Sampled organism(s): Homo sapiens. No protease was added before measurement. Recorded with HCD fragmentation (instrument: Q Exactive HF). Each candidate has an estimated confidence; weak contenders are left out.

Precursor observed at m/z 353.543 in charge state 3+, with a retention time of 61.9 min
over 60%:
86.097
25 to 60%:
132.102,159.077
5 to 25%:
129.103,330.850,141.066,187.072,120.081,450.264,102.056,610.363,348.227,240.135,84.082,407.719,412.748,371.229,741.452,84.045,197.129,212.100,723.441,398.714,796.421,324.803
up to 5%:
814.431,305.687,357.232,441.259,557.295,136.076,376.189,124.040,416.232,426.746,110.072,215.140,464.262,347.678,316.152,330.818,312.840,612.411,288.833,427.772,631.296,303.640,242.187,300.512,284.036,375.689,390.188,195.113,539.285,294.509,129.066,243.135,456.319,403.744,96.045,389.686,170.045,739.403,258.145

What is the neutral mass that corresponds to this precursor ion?
M = (m/z − 1.00728) × 3 = 1057.607 Da.

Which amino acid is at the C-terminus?
That is leucine or isoleucine (L/I).

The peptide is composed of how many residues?
9 residues.

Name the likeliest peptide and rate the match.
GEEKLKEIL
Match confidence: 0.98

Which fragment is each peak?
86.097	imm L/I
132.102	y1
159.077	a2
187.072	b2
102.056	imm E
240.135	internal EK-H2O
84.082	imm K-NH3
407.719	b7++
371.229	internal EKL
84.045	imm E-H2O
398.714	b7-H2O++
796.421	b7-H2O
814.431	b7
557.295	b5
215.140	internal EI-CO
464.262	b8++
427.772	y7-H2O++
242.187	internal KL
539.285	b5-H2O
243.135	internal EI
258.145	internal EK

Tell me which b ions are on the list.
b2, b5, b7 and b8.